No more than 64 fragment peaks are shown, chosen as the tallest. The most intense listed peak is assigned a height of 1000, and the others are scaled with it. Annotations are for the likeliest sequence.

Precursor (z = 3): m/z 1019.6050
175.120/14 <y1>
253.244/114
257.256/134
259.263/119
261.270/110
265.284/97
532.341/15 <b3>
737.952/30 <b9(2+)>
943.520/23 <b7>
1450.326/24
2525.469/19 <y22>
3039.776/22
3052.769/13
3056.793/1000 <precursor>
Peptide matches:
1. [TMTpro]-AGVPQADVK[TMTpro]PSLIGTTAGGDLLVLR, tentative
Observed mass: 3055.793 Da

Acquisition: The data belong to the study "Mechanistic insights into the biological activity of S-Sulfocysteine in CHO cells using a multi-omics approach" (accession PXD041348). This one is from Cricetulus griseus. Sample conditions: run type: fraction series; strain: CHO-K1 GS; material: cells; extract: tryptic peptides, high pH reversed-phase fraction; fraction: fraction 4. The digestion used trypsin. These spectra were measured on timsTOF Pro.